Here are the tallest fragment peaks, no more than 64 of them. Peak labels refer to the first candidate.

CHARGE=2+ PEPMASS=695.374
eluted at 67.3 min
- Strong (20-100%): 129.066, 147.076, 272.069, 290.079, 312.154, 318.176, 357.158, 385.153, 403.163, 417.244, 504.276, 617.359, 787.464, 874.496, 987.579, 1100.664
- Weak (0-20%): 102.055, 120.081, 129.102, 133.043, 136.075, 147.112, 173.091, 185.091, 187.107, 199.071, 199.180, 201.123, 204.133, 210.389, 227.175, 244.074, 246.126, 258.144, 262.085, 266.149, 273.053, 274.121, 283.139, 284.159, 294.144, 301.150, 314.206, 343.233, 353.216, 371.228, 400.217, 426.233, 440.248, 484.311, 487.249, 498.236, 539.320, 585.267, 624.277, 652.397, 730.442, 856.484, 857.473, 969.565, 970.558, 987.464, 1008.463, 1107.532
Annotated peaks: y1+ (147.112) | y2+ (204.133) | y3+ (318.176) | y4+ (417.244) | y5+ (504.276) | y6+ (617.359) | y7+ (730.442) | y8+ (787.464) | y9+ (874.496) | y10+ (987.579) | y11+ (1100.664) | b2+ (290.079) | b3+ (403.163) | y1-H2O+ (129.102) | y2-NH3+ (187.107) | y3-NH3+ (301.150) | y4-NH3+ (400.217) | y5-NH3+ (487.249) | y9-H2O+ (856.484) | y9-NH3+ (857.473) | y10-H2O+ (969.565) | y10-NH3+ (970.558) | b2-H2O+ (272.069) | b3-H2O+ (385.153) | b4-H2O+ (498.236) | b5-H2O+ (585.267) | a1+ (102.055) | a2+ (262.085) | internal-IL-CO (199.180) | internal-LS (201.123) | internal-IL (227.175) | internal-C[+57.0215]I-CO (246.126) | internal-LSG (258.144) | internal-C[+57.0215]I (274.121) | internal-ILS (314.206) | internal-ILSG (371.228) | Imm-C(cam) (133.043)
Ranking: {"EC[+57.0215]ILSGLLSVNGK": "99%"}
Matched intensity: 77%
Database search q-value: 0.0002
Source protein: Rab GDP dissociation inhibitor (LOC116301660, A0A6P8IIN4)
Neutral mass: 1388.733 Da
Stretches of unproven order: E1-C2

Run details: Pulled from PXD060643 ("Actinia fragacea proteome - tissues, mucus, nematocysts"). The sample under study is from Actinia fragacea. Sample conditions: material: nematocysts; extract: SDT buffer protein extract, trypsin digest. Protease for the digest: trypsin. What were the spectra measured on? Q Exactive HF.